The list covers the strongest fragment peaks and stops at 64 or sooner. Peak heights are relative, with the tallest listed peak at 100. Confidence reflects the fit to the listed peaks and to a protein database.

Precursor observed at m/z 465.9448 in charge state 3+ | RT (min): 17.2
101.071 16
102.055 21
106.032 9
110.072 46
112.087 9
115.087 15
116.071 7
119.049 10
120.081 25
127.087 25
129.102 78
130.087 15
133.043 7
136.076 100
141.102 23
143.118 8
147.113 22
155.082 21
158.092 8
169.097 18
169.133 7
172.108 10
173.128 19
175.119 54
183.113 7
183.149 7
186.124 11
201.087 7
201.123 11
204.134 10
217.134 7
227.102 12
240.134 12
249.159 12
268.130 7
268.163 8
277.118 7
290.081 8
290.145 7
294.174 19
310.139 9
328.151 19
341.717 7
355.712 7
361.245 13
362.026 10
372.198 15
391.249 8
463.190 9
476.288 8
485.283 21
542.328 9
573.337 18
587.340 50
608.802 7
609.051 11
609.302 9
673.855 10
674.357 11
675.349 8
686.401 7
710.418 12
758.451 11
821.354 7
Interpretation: K[Carbamidomethyl]KEVPAVPETLK
Probability correct: 0.45
Lower-ranked matches: [Carbamidomethyl]-KKEVPAVPETLK - 0.25
The site of the modification is ambiguous.
Assignments (first sequence):
101.071 16 n/a
102.055 21 imm(E)
106.032 9 n/a
110.072 46 n/a
112.087 9 n/a
115.087 15 n/a
116.071 7 n/a
119.049 10 n/a
120.081 25 n/a
127.087 25 n/a
129.102 78 y1-H2O
130.087 15 y1-NH3
133.043 7 n/a
136.076 100 n/a
141.102 23 n/a
143.118 8 n/a
147.113 22 y1
155.082 21 n/a
158.092 8 n/a
169.097 18 n/a
169.133 7 n/a
172.108 10 n/a
173.128 19 n/a
175.119 54 n/a
183.113 7 n/a
183.149 7 n/a
186.124 11 n/a
201.087 7 n/a
201.123 11 n/a
204.134 10 n/a
217.134 7 n/a
227.102 12 n/a
240.134 12 n/a
249.159 12 n/a
268.130 7 n/a
268.163 8 n/a
277.118 7 n/a
290.081 8 n/a
290.145 7 n/a
294.174 19 y5(2+)
310.139 9 n/a
328.151 19 n/a
341.717 7 n/a
355.712 7 b6(2+)
361.245 13 y3
362.026 10 n/a
372.198 15 n/a
391.249 8 n/a
463.190 9 n/a
476.288 8 n/a
485.283 21 n/a
542.328 9 b4
573.337 18 n/a
587.340 50 y5
608.802 7 n/a
609.051 11 n/a
609.302 9 n/a
673.855 10 n/a
674.357 11 n/a
675.349 8 n/a
686.401 7 y6
710.418 12 b6
758.451 11 n/a
821.354 7 n/a

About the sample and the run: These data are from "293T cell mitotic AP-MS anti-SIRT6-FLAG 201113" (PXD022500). The sample under study is from Homo sapiens. Digested with trypsin. Fragmentation was carried out by HCD, with Q Exactive HF as the instrument.